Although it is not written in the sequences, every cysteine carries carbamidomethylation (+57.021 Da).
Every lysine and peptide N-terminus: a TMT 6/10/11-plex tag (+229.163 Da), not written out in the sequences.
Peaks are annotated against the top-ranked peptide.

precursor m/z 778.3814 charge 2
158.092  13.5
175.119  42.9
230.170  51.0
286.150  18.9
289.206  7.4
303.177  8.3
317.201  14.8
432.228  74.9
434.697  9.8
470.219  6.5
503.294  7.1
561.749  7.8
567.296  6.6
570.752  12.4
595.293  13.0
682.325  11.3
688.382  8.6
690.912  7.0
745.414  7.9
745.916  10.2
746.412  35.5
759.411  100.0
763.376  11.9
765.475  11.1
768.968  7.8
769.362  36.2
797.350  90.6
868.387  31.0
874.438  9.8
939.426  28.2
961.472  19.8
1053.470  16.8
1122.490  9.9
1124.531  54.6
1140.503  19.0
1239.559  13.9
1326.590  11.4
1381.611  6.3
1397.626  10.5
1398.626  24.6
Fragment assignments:
ion	m/z
y1 +R	175.119
y3 +GA	303.177
y5 +SI	503.294
y8 +AAN	759.411
y9 +D	874.438
y10 +S	961.472
y11 +Y	1124.531
y12 +D	1239.559
b1 +S	317.201
b2 +D	432.228
b3 +Y	595.293
b4 +S	682.325
b5 +D	797.350
b6 +A	868.387
b7 +A	939.426
b8 +N	1053.470
b9 +S	1140.503
y1-NH3	158.092
y3-NH3	286.150
b9-H2O	1122.490
a1	289.206
a3	567.296
a5	769.362
cleaved tag	230.170
Hits: {"SDYSDAANSIGAR": "99%"}
Modifications: only the fixed ones | Calculated mass: 1554.7477 Da | Precursor error: +0.3 ppm | Residues the ladder does not order: G11-A12

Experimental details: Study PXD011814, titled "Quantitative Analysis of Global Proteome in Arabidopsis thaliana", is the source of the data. The sample originates from Arabidopsis thaliana. Experimental condition: material: seedling. Protease used: trypsin. Data were collected with HCD fragmentation on Q Exactive.